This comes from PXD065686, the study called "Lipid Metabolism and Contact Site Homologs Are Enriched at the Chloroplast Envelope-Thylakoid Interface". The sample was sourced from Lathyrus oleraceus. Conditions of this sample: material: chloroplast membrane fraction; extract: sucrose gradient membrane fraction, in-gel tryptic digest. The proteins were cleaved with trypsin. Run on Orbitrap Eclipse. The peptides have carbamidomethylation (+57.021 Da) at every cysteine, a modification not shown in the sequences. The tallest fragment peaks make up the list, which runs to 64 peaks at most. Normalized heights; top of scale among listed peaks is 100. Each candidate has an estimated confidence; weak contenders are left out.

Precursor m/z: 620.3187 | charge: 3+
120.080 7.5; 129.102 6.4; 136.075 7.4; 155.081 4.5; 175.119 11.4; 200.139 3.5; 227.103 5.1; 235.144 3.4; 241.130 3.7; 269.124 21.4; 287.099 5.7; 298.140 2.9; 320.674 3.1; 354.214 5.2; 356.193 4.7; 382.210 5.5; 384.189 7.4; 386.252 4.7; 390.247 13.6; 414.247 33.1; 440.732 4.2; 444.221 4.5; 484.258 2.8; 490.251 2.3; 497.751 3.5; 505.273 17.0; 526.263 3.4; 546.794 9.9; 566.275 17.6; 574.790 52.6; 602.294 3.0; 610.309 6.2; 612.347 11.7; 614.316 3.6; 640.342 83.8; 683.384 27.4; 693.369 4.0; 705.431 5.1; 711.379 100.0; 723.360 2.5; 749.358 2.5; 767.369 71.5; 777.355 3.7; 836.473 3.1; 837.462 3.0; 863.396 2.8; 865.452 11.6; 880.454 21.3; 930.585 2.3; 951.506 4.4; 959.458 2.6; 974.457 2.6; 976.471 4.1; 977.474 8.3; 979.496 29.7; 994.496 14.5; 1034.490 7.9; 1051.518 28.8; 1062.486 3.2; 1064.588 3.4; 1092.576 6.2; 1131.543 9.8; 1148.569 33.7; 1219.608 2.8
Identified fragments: y1+ +R at 175.119 | y3+ +SK at 390.247 | y4+ +D at 505.273 | y6+ +FD at 767.369 | y6++ at 384.189 | y7+ +L at 880.454 | y7++ at 440.732 | y8+ +N at 994.496 | y8++ at 497.751 | y9+ +G at 1051.518 | y9++ at 526.263 | y10+ +P at 1148.569 | y10++ at 574.790 | y11+ +A at 1219.608 | y11++ at 610.309 | y13++ +PE at 723.360 | b4+ at 414.247 | b6+ +PE at 640.342 | b6++ at 320.674 | b7+ +A at 711.379 | b7++ at 356.193 | b9+ +PG at 865.452 | b10+ +N at 979.496 | b10++ at 490.251 | b11+ +L at 1092.576 | b11++ at 546.794 | y5-H2O+ at 602.294 | y6-H2O+ at 749.358 | y8-NH3+ at 977.474 | y9-NH3+ at 1034.490 | y10-NH3+ at 1131.543 | y10-NH3++ at 566.275 | b7-H2O+ at 693.369 | a4+ at 386.252 | a6+ at 612.347 | a7+ at 683.384 | a9+ at 837.462 | a10+ at 951.506 | a11+ at 1064.588 | prec-H2O+++ at 614.316 | int. PG at 155.081 | int. PE at 227.103 | int. PGN at 269.124 | int. PEA at 298.140 | int. PGNL at 382.210 | immonium F at 120.080
Sequences that fit:
* RSGLPEAPGNLFDDSKR 99%
Modified residues: none
Molecular formula: C79H127N25O27
Error: +0.5 ppm
Intensity explained: 91%
Bond coverage: 10 of 16
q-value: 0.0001
From protein: Uncharacterized protein (KIW84_053784, A0A9D5AH90)
Species: Pisum sativum
Precursor neutral mass: 1857.934 Da